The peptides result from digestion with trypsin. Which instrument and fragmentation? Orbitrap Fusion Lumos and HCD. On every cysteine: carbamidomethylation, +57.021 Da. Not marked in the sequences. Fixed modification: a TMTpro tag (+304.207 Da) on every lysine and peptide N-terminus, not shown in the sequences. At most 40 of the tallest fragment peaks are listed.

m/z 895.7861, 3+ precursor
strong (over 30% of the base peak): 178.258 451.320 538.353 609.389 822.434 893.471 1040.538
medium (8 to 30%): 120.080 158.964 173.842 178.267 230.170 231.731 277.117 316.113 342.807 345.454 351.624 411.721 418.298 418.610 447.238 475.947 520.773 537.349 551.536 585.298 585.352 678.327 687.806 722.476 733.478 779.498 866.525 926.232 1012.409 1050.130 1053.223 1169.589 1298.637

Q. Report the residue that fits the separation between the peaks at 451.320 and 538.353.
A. gap=87.033; residue=serine (S); residue mass=87.032

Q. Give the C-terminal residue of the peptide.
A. Lysine, K.

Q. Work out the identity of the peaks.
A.
120.080: imm F
277.117: int(FE)
316.113: int(EEG)
418.298: b1
451.320: y1
538.353: y2
609.389: y3
722.476: y4
779.498: y5
822.434: b5
866.525: y6
893.471: b6
1040.538: b7
1169.589: b8
1298.637: b9

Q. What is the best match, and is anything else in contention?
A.
  LGMTDAFEEGMADFSGIASK - 99%

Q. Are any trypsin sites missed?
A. No missed cleavages.